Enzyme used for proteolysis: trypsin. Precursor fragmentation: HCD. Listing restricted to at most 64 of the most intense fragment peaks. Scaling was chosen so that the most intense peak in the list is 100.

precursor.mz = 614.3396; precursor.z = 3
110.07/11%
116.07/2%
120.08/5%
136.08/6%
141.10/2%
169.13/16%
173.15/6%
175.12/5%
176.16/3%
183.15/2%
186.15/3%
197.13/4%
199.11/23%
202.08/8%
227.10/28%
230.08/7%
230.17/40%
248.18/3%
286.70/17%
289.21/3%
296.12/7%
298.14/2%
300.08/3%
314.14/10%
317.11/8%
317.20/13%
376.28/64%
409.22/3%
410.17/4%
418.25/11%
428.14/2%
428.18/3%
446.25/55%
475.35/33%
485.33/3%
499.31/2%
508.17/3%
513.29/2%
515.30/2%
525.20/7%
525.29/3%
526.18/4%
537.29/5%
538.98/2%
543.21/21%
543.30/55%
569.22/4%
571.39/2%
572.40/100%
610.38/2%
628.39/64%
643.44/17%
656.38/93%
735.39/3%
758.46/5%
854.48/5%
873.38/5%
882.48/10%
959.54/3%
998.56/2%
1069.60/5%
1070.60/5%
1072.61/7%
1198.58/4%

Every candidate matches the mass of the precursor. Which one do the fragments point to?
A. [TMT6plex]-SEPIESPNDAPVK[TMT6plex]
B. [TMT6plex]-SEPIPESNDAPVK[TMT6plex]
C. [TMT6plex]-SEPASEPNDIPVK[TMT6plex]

Choose B, [TMT6plex]-SEPIPESNDAPVK[TMT6plex].

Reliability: 0.99
What each peak is:
572.40,y3
656.38,b4
628.39,a4
376.28,y1
543.30,b3
446.25,b2
230.17,whole tag
475.35,y2
227.10,int(EP)
199.11,int(EP-CO)
543.21,int(PESND)
643.44,y4
286.70,y3++
169.13,int(PV-CO)
317.20,b1
418.25,a2
314.14,int(PES)
882.48,b6
317.11,int(SND)
202.08,int(SN)
230.08,int(ND)
296.12,int(PES-H2O)
854.48,a6
758.46,y5
1198.58,b9
197.13,int(PV)
525.29,b3-H2O
428.18,int(PESN)
289.21,a1
959.54,y7
515.30,a3